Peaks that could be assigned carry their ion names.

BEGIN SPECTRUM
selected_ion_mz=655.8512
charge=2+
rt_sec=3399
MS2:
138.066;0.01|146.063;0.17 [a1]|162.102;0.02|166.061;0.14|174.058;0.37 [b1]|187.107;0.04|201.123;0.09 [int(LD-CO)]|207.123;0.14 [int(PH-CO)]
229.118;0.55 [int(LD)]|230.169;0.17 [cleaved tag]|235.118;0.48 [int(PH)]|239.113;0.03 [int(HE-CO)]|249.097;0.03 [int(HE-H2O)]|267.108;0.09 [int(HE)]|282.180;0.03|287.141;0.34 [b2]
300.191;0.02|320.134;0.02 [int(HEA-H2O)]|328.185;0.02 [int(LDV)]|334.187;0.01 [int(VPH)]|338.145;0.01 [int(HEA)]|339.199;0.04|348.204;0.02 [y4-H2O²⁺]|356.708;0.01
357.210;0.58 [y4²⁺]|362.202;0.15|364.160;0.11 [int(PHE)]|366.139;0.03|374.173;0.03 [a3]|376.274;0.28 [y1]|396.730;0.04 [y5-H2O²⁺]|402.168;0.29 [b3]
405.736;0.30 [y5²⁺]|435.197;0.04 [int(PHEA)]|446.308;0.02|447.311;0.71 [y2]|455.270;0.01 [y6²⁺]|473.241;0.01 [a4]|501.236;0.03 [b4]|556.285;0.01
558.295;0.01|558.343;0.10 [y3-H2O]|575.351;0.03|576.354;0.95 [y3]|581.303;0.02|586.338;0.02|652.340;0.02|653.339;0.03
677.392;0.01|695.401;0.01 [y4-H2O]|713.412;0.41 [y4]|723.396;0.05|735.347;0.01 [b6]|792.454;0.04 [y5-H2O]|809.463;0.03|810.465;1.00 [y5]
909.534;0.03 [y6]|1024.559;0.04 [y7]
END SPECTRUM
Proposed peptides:
  [Acetyl]-MLDVPHEAK[TMT6plex] | 0.99
Mass error: -1.9 ppm
Matched intensity: 91%
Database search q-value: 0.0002
Organism: Drosophila melanogaster
Order not fixed by the main ion series: none

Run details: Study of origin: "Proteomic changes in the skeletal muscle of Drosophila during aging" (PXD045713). Sample species: Drosophila melanogaster. Conditions of this sample: run type: fraction series; strain: w1118; material: thorax (skeletal muscle), male; mixed conditions: age 1 week and 8 weeks; fraction: 5. Protein cleavage by trypsin. Fragmentation was carried out by HCD, with Orbitrap Fusion as the instrument.